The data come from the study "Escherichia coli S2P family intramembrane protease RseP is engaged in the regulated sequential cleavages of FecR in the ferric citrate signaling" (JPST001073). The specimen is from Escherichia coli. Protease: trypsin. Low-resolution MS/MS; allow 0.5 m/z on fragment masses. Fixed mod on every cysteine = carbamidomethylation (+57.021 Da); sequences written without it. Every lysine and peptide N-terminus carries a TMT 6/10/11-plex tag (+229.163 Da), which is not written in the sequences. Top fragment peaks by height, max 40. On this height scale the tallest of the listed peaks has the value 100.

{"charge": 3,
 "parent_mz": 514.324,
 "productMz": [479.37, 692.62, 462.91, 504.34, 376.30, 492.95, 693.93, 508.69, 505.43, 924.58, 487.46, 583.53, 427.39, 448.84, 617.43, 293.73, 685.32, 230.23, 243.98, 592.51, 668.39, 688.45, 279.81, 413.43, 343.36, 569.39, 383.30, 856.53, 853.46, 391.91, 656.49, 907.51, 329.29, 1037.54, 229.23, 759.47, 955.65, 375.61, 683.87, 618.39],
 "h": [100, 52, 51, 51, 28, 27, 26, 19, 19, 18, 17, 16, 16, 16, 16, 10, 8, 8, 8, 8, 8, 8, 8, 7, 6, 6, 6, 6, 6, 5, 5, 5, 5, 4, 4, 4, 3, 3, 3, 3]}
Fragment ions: y1 = 376.30, y2 = 504.34, y3 = 617.43, y4 = 688.45, y5 = 759.47, y6 = 856.53, y7 = 955.65, b2 2+ = 229.23, b3 2+ = 293.73, b4 = 685.32, b4 2+ = 343.36, b5 2+ = 391.91, b6 = 853.46, b6 2+ = 427.39, b7 = 924.58, b7 2+ = 462.91, b8 = 1037.54, b9 2+ = 583.53, b3-NH3 = 569.39, b4-NH3 = 668.39, b7-NH3 = 907.51, parent-H2O 3+ = 508.69, y2 13C = 505.43, y3 13C = 618.39
Shortlist:
  AREVPAAIQK 0.99
Calculated monoisotopic mass: 1539.9503 Da
Share of listed intensity explained: 52%
Cleavages seen: 8 of 9
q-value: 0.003
Organism: Escherichia coli
Residues whose order the peaks leave open: A1-R2